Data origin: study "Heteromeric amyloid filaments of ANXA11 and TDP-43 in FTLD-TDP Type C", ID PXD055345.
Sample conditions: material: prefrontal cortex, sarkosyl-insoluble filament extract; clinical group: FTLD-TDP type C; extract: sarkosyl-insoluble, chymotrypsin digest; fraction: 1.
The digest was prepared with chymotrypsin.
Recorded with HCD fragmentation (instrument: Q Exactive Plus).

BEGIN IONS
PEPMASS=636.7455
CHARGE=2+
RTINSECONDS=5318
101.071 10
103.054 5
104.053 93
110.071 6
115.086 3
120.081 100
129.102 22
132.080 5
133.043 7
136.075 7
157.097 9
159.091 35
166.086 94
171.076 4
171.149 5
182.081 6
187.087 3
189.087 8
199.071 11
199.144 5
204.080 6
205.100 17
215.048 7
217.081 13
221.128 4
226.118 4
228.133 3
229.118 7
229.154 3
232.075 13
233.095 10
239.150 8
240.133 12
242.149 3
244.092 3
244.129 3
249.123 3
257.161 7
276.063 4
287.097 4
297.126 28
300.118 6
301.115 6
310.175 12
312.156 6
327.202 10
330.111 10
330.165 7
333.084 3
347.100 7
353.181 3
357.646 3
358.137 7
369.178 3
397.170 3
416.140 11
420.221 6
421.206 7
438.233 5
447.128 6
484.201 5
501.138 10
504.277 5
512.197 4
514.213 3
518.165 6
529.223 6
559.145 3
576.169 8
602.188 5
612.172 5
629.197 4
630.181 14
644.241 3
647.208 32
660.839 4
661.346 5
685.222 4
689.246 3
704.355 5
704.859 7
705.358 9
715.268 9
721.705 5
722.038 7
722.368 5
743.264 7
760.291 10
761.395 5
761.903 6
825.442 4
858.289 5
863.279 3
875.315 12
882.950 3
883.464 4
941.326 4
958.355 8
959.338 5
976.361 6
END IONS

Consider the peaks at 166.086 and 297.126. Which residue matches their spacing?
The difference is 131.040, which corresponds to methionine (M), residue mass 131.040.

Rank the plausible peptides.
{"AC[+57.0215]DGNEIDTMF": "secure, 99%"}

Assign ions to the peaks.
- imm. M, 104.05
- imm. F, 120.08
- imm. C(cam), 133.04
- y(1), 166.09
- internal-DT-CO, 189.09
- internal-DT-H2O, 199.07
- a(2), 204.08
- internal-TM-CO, 205.10
- internal-DT, 217.08
- internal-ID, 229.12
- b(2), 232.08
- internal-TM, 233.10
- internal-NE, 244.09
- internal-C[+57.0215]D, 276.06
- internal-DGN, 287.10
- y(2), 297.13
- internal-GNE, 301.12
- internal-IDT-H2O, 312.16
- internal-IDT, 330.17
- internal-C[+57.0215]DG, 333.08
- b(3), 347.10
- internal-DGNE, 416.14
- internal-C[+57.0215]DGN, 447.13
- b(5)-NH3, 501.14
- b(5), 518.17
- b(6)-H2O, 629.20
- b(6)-NH3, 630.18
- b(6), 647.21
- b(7)-NH3, 743.26
- b(7), 760.29
- b(8)-NH3, 858.29
- b(8), 875.32
- b(9)-H2O, 958.36
- b(9)-NH3, 959.34
- b(9), 976.36

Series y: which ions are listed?
y1 and y2.

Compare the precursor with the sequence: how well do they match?
-2.7 ppm, based on a calculated m/z of 636.7472.

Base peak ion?
The ion at m/z 120.081 is imm. F, corresponding to the immonium ion of phenylalanine.